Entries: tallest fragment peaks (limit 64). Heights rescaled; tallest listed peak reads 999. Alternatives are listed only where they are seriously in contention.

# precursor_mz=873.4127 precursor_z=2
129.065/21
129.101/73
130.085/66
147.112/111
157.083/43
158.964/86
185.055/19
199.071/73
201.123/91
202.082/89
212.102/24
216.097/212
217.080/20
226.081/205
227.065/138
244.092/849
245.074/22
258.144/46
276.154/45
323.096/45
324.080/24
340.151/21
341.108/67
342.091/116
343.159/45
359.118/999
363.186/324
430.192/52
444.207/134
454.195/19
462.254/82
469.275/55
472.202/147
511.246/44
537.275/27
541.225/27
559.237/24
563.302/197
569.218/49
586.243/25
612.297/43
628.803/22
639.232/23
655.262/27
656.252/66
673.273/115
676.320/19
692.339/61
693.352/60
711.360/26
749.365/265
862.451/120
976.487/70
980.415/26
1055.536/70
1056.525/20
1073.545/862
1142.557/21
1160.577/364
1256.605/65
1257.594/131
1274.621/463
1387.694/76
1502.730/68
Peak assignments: 147.11 y1, 276.15 y2, 363.19 y3, 462.25 y4, 563.30 y5, 692.34 y6, 749.37 y7, 862.45 y8, 976.49 y9, 1073.55 y10, 537.28 y10^2+, 1160.58 y11, 1274.62 y12, 1387.69 y13, 1502.73 y14, 244.09 b2, 359.12 b3, 472.20 b4, 586.24 b5, 673.27 b6, 129.10 y1-H2O, 130.09 y1-NH3, 258.14 y2-H2O, 1055.54 y10-H2O, 1056.53 y10-NH3, 1142.56 y11-H2O, 1256.61 y12-H2O, 1257.59 y12-NH3, 628.80 y12-H2O^2+, 226.08 b2-H2O, 227.07 b2-NH3, 341.11 b3-H2O, 342.09 b3-NH3, 454.20 b4-H2O, 569.22 b5-NH3, 655.26 b6-H2O, 656.25 b6-NH3, 216.10 a2, 444.21 a4, 199.07 int(SE-H2O), 201.12 int(TV), 202.08 int(NS), 212.10 int(PN), 217.08 int(SE), 245.07 int(ED), 343.16 int(DIN), 430.19 int(DINS), 511.25 int(PNLGE), 612.30 int(PNLGET)
Candidates, best first:
- NEDINSPNLGETVSEK	99%
Mods: none; Precursor mass error: -0.4 ppm; Share of listed intensity explained: 93%; Bonds covered: 14 of 15

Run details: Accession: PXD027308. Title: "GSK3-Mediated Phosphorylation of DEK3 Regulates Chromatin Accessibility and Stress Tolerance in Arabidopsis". Source species: Arabidopsis thaliana. Experimental condition: material: seedling nuclei; time: 10 days old; genotype: DEK3 T313D-GFP (phospho-mimic); treatment: GFP immunoprecipitation; extract: anti-GFP pull-down of cross-linked nuclear extract. The digest was prepared with trypsin. Run on Q Exactive, fragmented with HCD.